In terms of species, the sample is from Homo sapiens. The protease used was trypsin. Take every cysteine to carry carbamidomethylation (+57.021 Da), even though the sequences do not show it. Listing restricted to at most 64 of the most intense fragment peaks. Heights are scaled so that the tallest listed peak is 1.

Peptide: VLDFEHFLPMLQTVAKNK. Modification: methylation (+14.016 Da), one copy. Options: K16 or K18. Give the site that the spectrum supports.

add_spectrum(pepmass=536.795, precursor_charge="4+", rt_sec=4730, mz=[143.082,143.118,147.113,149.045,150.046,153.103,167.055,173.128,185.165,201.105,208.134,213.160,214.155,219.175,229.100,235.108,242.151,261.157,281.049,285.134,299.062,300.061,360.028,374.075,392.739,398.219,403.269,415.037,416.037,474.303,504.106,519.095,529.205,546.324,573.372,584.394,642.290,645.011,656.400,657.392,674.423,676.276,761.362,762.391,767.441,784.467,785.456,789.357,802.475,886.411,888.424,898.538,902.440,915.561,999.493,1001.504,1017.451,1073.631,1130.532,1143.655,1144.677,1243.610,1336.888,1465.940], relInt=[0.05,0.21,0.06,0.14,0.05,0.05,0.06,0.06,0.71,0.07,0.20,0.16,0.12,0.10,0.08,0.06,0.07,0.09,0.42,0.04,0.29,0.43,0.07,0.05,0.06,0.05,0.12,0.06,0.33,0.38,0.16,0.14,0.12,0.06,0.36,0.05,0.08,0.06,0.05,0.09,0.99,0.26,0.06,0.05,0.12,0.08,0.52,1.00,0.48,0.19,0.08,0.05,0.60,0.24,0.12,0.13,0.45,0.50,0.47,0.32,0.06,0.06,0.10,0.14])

So it is K16: VLDFEHFLPMLQTVAK[Methyl]NK. On the basis of y1 at 147.113 and y2 at 261.157, the site that fits is K16, not K18.

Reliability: very likely, 85%
Fragment matches:
| m/z | ion |
|---|---|
| 674.423 | y6 |
| 185.165 | a2 |
| 785.456 | y7-NH3 |
| 802.475 | y7 |
| 474.303 | y4 |
| 573.372 | y5 |
| 1143.655 | y10 |
| 915.561 | y8 |
| 213.160 | b2 |
| 1001.504 | b8 |
| 403.269 | y3 |
| 529.205 | internal DFEH |
| 261.157 | y2 |
| 657.392 | y6-NH3 |
| 888.424 | b7 |
| 784.467 | y7-H2O |
| 392.739 | y7-H2O 2+ |
| 147.113 | y1 |
| 898.538 | y8-NH3 |
| 398.219 | internal HFL |